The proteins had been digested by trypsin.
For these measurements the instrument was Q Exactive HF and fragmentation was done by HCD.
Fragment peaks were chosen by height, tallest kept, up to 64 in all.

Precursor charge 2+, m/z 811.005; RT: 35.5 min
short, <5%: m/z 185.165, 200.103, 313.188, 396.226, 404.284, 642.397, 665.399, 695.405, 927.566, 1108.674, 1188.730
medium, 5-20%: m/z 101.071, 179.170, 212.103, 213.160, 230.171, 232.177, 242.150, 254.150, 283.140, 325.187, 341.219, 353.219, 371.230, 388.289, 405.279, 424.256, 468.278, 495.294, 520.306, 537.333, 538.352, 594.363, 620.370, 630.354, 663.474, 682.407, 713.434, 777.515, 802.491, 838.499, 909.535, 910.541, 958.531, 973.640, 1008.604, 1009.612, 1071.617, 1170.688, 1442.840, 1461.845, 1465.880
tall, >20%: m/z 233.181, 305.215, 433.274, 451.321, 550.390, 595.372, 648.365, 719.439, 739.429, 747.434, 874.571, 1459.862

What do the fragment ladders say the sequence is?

At charge 2+, a precursor m/z of 811.005 gives a neutral mass of 1619.995 Da.

y series, read from the C-terminus, starting from water plus a proton (19.018):
y1 451.321: +432.303 = K(+304.21)
y2 550.390: +99.069 = V
y3 663.474: +113.084 = L/I
y4 777.515: +114.041 = N
y5 874.571: +97.056 = P
y6 973.640: +99.069 = V
y8 1188.730: +215.090 = a gap, perhaps N + T, or Q + S
Remaining mass between the last y ion and MH+: 432.27 = Q with the terminal +304.21

b series from the N-terminal end, starting value H+ (1.007):
b1 433.274: +432.267 = Q with the terminal +304.21
b2 520.306: +87.032 = S
b3 648.365: +128.059 = Q
b4 747.434: +99.069 = V
b6 958.531: +211.097 = a gap, perhaps N + P
b7 1071.617: +113.086 = L/I
b8 1170.688: +99.071 = V
From the last b ion up to MH+ less water: 432.30 = K(+304.21)

The spectrum matches [TMTpro]-QSQVPNIVK[TMTpro], whose calculated mass is 1619.986 Da. The ladders do not distinguish L from I.

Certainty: almost certain, 99%
Fragment annotation:
Q immonium: 101.071
internal IV-CO: 185.165
internal PN: 212.103
internal IV: 213.160
whole tag: 305.215
internal QVP: 325.187
a1+: 405.279
internal VPNI: 424.256
b1+: 433.274
y1+: 451.321
b2+: 520.306
y2+: 550.390
a3+: 620.370
b3-H2O+: 630.354
b3+: 648.365
y3+: 663.474
a4+: 719.439
b4+: 747.434
y4+: 777.515
p-NH3++: 802.491
y5+: 874.571
b6+: 958.531
y6+: 973.640
b7+: 1071.617
b8+: 1170.688
y8+: 1188.730